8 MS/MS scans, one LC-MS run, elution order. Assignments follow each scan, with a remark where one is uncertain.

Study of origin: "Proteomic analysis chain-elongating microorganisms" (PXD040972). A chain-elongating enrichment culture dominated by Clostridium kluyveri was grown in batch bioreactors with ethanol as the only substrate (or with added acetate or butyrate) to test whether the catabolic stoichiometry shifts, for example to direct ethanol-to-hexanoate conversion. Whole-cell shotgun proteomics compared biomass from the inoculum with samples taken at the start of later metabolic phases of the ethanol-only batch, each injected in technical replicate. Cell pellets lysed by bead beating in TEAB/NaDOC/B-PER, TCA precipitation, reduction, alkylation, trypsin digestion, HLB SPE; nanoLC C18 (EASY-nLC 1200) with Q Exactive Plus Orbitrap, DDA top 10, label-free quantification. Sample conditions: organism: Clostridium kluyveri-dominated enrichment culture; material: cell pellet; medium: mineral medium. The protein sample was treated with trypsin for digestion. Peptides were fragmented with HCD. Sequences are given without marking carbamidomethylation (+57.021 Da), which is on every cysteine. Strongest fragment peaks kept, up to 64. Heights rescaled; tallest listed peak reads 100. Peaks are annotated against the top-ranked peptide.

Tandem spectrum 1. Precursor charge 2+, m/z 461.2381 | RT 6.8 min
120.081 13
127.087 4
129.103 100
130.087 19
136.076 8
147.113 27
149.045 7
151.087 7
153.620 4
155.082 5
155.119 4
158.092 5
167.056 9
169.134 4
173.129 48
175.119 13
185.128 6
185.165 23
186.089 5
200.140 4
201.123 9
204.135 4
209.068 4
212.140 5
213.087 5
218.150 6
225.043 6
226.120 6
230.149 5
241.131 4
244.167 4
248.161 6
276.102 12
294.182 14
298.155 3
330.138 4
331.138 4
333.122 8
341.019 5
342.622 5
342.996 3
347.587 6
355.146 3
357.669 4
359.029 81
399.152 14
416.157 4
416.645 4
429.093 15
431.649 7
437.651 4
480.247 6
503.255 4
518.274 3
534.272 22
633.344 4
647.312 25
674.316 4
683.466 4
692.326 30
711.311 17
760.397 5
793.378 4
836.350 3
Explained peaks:
129.103,y1-H2O
692.326,y6
147.113,y1
130.087,y1-NH3
294.182,y2
120.081,immonium F
480.247,y4
212.140,b2-H2O
230.149,b2
674.316,y6-H2O
793.378,y7
Candidate: KTPDGEFK
Estimated confidence: 85%
Competing matches: none of these 15%
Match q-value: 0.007

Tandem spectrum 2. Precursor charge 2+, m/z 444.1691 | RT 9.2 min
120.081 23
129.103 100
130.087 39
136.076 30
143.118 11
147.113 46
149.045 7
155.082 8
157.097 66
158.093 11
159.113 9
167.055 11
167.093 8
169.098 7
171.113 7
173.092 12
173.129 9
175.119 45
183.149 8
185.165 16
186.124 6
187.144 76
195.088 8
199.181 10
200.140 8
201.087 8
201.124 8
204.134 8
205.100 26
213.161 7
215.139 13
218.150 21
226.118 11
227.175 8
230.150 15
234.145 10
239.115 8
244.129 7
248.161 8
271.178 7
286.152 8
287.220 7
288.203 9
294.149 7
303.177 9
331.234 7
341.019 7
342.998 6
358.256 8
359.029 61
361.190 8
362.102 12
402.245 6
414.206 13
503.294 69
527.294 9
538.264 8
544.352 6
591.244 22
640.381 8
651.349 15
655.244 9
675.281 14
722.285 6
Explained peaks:
129.103,y1-H2O
147.113,y1
130.087,y1-NH3
205.100,a2
591.244,y5-CH4SO
230.150,y2-CH4SO
655.244,y5
361.190,y3-CH4SO
294.149,y2
722.285,y6-CH4SO
Candidate: TMDDMM[Oxidation]K
Estimated confidence: 75%
Competing matches: TMDDM[Oxidation]MK 10%
Localization is not certain.

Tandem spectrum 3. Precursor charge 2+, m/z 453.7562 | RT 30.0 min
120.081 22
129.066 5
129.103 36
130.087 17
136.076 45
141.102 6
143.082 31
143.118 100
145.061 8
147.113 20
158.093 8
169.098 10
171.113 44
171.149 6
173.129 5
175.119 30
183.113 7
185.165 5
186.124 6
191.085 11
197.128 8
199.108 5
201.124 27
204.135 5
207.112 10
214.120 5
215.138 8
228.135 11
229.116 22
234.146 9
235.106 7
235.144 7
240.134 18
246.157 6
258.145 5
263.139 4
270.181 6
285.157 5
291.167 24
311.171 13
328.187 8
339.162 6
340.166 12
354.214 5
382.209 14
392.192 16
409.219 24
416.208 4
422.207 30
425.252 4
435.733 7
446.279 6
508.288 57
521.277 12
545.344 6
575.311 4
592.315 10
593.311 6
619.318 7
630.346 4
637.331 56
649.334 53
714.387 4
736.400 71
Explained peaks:
143.118,a2
736.400,y6
508.288,y4
637.331,y5
136.076,immonium Y
171.113,b2
175.119,y1
409.219,y3
392.192,y3-NH3
207.112,int. YA-CO
158.093,y1-NH3
328.187,int. VVE
619.318,y5-H2O
235.144,int. VY-CO
235.106,int. YA
246.157,y2
270.181,b3
714.387,b7-H2O
263.139,int. VY
Candidate: AVVEVYAR
Estimated confidence: 95%
Competing matches: none
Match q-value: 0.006

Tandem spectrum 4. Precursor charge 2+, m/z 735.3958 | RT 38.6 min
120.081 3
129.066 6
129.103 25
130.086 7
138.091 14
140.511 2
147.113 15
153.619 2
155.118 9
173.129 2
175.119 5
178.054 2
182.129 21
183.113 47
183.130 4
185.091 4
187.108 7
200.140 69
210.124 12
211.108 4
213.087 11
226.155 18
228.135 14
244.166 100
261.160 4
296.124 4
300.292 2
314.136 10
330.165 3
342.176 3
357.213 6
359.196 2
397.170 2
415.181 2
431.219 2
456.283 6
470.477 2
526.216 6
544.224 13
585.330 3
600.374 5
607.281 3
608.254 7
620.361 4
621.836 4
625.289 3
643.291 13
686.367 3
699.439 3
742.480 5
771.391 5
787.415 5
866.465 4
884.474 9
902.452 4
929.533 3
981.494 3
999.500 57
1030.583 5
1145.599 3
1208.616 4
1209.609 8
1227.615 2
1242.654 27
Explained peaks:
244.166,y2
200.140,a2
1242.654,y11
129.103,y1-H2O
226.155,y2-H2O
147.113,y1
228.135,b2
643.291,int. PDTTEV
544.224,int. PDTTE
210.124,b2-H2O
213.087,int. PD
314.136,int. PDT
1209.609,b11-NH3
130.086,y1-NH3
357.213,int. EVK
456.283,int. VKID
1030.583,y9
600.374,y5
621.836,y11++
1208.616,b11-H2O
296.124,int. PDT-H2O
211.108,b2-NH3
185.091,int. PD-CO
1145.599,y10
699.439,y6
625.289,b6-NH3
981.494,b9-NH3
330.165,int. TEV
929.533,y8
359.196,y3
415.181,int. PDTT
Candidate: QVPDTTEVKIDPK
Estimated confidence: 99%
Competing matches: none
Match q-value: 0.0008

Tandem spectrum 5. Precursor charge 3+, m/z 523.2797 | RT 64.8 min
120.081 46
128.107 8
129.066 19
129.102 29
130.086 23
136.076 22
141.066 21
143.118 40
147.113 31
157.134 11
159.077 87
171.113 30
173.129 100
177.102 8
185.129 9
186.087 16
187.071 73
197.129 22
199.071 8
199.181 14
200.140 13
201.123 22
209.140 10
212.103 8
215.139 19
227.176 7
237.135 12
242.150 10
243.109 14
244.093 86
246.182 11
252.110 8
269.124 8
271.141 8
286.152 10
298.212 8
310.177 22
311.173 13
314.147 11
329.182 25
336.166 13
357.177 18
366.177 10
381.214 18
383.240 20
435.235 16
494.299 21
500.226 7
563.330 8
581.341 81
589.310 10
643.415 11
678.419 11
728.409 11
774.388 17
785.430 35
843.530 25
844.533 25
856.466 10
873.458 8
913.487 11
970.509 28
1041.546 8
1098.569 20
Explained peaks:
159.077,a2
244.093,b3
581.341,y5
187.071,b2
120.081,immonium F
143.118,int. GI-CO
785.430,y7
147.113,y1
171.113,int. GI
129.102,y1-H2O
970.509,y10
329.182,a4
130.086,y1-NH3
383.240,y3
1098.569,y12
129.066,int. AG
357.177,b4
186.087,int. GAG
435.235,int. PTHV
199.181,int. II-CO
243.109,int. GAGG
336.166,int. PTH
237.135,int. HV
728.409,y6
246.182,y2
913.487,y9
242.150,int. AGI
856.466,y8
209.140,int. HV-CO
1041.546,y11
563.330,y5-H2O
227.176,int. II
Candidate: DAGIIGAGGAGFPTHVK
Estimated confidence: 99%
Competing matches: none
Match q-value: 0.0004

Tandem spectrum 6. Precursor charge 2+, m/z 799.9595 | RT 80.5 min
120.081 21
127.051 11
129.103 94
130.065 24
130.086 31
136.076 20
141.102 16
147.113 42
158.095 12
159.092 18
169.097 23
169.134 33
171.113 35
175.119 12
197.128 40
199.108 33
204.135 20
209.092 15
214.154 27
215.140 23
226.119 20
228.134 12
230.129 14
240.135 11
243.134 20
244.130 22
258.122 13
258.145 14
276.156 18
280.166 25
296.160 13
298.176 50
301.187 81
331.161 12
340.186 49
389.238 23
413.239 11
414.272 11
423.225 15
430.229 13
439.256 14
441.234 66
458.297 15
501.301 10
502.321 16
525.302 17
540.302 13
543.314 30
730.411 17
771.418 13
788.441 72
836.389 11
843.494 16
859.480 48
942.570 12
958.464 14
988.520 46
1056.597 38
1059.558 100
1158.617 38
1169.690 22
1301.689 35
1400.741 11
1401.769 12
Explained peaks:
129.103,y1-H2O
147.113,y1
1056.597,y9
130.086,y1-NH3
543.314,b5
169.097,b2-H2O
389.238,y3
1169.690,y10
276.156,y2
730.411,y6
525.302,b5-H2O
843.494,y7
502.321,y4
258.145,y2-H2O
430.229,b4
540.302,b10-H2O++
331.161,int. SDK
942.570,y8
413.239,y7-H2O++
Candidate: VSDKINVINNLLEK
Estimated confidence: 99%
Competing matches: none
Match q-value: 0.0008

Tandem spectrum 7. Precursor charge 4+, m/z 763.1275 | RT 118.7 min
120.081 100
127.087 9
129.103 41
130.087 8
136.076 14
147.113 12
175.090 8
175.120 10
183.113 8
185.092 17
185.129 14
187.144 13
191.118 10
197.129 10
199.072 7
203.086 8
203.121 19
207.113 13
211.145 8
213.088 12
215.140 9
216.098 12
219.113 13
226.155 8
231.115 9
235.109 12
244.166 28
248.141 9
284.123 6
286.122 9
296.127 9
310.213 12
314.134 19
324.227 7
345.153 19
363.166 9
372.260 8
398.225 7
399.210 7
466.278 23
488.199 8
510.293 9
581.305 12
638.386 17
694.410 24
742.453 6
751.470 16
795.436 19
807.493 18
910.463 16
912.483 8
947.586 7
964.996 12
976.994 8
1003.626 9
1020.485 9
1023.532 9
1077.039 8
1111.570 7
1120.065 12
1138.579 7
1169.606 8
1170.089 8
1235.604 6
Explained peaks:
120.081,immonium F
466.278,y3
345.153,b3-H2O
795.436,y6
910.463,y7
136.076,immonium Y
207.113,a2
1120.065,y20++
581.305,y4
235.109,b2
175.120,y1
363.166,b3
1169.606,y21++
1138.579,y9
398.225,y6++
Candidate: FSQFAMVSAEEALKDSGLDLDTLDKYR
Estimated confidence: 90%
Competing matches: none
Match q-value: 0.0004

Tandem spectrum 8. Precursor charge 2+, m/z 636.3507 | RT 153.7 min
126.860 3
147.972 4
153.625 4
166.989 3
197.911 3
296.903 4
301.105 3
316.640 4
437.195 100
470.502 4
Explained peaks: -
Candidate: unassigned